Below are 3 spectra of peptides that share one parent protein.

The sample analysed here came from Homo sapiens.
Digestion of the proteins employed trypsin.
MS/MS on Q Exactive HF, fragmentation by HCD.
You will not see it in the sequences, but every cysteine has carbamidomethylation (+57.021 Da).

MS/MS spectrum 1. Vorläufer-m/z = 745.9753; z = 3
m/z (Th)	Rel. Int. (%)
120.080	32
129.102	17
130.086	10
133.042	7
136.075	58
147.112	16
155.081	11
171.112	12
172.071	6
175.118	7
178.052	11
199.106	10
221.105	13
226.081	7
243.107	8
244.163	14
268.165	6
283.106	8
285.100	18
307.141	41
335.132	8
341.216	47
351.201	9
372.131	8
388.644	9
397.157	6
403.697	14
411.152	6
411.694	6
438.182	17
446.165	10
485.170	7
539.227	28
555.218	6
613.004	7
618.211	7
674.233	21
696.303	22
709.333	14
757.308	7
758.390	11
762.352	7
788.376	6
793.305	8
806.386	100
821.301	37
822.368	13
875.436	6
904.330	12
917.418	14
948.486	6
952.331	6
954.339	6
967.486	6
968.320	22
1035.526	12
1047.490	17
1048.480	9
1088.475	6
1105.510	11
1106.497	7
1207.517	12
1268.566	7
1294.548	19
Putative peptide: M[+15.9949]HSMNGFM[+15.9949]YGNQPGLTMCK - near certain
Annotation: y(7) = 806.386; Imm-Y = 136.075; y(2) = 307.141; b(7) = 821.301; Imm-F = 120.080; y(4) = 539.227; b(6) = 674.233; b(2) = 285.100; y(1)-18 = 129.102; y(3) = 438.182; y(1) = 147.112; y(7)^2+ = 403.697; y(6) = 709.333; y(8)-17 = 917.418; internal-GL = 171.112; y(10) = 1105.510; internal-PG = 155.081; y(1)-17 = 130.086; y(9) = 1048.480; internal-NQ = 243.107; b(3) = 372.131; a(7) = 793.305; internal-YGN = 335.132; b(7)-64 = 757.308; y(11) = 1268.566; Imm-C(cam) = 133.042; internal-NG = 172.071; y(10)-17 = 1088.475; y(7)-18 = 788.376; b(7)^2+ = 411.152; internal-PGL = 268.165
Probably mixed in: TPSCGDICNFPPK (2+), giving b(2) = 199.106; y(2) = 244.163; y(3) = 341.216; b(4) = 446.165; b(6) = 618.211; y(6) = 762.352; y(7) = 875.436; y(9) = 1047.490; y(10) = 1207.517; y(11) = 1294.548

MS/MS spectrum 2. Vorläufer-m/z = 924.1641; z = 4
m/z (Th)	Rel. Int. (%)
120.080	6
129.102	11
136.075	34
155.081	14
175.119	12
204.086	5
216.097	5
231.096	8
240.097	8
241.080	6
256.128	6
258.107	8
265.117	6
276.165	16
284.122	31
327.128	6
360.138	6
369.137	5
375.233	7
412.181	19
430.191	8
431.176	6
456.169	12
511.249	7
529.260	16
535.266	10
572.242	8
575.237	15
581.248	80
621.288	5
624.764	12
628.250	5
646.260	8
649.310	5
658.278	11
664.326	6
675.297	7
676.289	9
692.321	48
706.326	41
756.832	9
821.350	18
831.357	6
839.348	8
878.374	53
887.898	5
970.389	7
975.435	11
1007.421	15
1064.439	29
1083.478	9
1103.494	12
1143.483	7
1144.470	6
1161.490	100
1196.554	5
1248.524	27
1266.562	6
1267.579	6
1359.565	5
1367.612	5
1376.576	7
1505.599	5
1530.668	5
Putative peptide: ADDKVYPGEQYTYMLLATEEQSPGEGDGNCVTR - near certain
Annotation: y(11) = 1161.490; y(11)^2+ = 581.248; y(8) = 878.374; b(6) = 692.321; y(6) = 706.326; Imm-Y = 136.075; internal-PGE = 284.122; y(10) = 1064.439; y(12) = 1248.524; b(4)-18 = 412.181; y(7) = 821.350; y(2) = 276.165; b(5) = 529.260; y(9) = 1007.421; internal-PG = 155.081; internal-PGEGD = 456.169; y(12)^2+ = 624.764; b(10) = 1103.494; y(1) = 175.119; b(9) = 975.435; y(4) = 535.266; internal-PGEQYT = 676.289; b(13)-18^2+ = 756.832; internal-EQ = 258.107; internal-EQ-18 = 240.097; b(4) = 430.191; internal-TE = 231.096; y(11)-18^2+ = 572.242; b(5)-18 = 511.249; y(13) = 1376.576; y(11)-18 = 1143.483; b(6)-17 = 675.297; y(3) = 375.233; a(6) = 664.326; internal-TEE = 360.138; b(5)-18^2+ = 256.128; y(8)-17^2+ = 431.176; internal-YT = 265.117; b(14)^2+ = 831.357; y(11)-17 = 1144.470; b(11) = 1266.562; internal-QS = 216.097; b(15)^2+ = 887.898; y(13)-17 = 1359.565; y(5) = 649.310; b(12) = 1367.612; b(13) = 1530.668

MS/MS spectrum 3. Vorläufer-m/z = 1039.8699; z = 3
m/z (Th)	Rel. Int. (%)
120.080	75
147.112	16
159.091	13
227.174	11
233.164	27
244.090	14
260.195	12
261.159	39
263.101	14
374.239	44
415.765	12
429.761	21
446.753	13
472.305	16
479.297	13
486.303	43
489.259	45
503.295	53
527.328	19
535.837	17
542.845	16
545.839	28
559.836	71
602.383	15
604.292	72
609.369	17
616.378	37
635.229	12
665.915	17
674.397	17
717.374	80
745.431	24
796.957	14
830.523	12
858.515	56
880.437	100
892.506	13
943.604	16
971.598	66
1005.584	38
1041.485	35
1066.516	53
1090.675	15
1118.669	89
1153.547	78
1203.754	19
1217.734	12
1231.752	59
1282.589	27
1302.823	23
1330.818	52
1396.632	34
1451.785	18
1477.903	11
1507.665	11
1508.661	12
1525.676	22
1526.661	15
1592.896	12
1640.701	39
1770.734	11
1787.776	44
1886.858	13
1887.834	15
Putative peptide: RKLEFALLFLVFDENESWYLDDNIK - near certain
Annotation: y(7) = 880.437; b(9) = 1118.669; y(6) = 717.374; y(9) = 1153.547; Imm-F = 120.080; y(5) = 604.292; b(9)^2+ = 559.836; b(8) = 971.598; b(10) = 1231.752; b(7) = 858.515; y(8) = 1066.516; b(11) = 1330.818; y(3) = 374.239; y(14) = 1787.776; b(8)^2+ = 486.303; y(13) = 1640.701; internal-LF = 261.159; b(10)^2+ = 616.378; y(11) = 1396.632; y(10) = 1282.589; internal-LF-28 = 233.164; b(6) = 745.431; a(11) = 1302.823; y(12) = 1525.676; b(7)^2+ = 429.761; a(10) = 1203.754; b(4) = 527.328; b(11)^2+ = 665.915; b(5) = 674.397; y(1) = 147.112; a(8) = 943.604; a(9) = 1090.675; internal-EN = 244.090; b(13)^2+ = 796.957; internal-FD = 263.101; Imm-W = 159.091; y(12)-17 = 1508.661; y(2) = 260.195; a(7) = 830.523; y(14)-17 = 1770.734; internal-LL = 227.174; y(12)-18 = 1507.665

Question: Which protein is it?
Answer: Ceruloplasmin (CP, P00450).

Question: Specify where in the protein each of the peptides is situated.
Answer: ADDKVYPGEQYTYMLLATEEQSPGEGDGNCVTR (145-177), MHSMNGFMYGNQPGLTMCK (620-638), RKLEFALLFLVFDENESWYLDDNIK (912-936).

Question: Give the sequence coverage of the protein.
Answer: They account for 77 of the protein's 1065 residues (7%).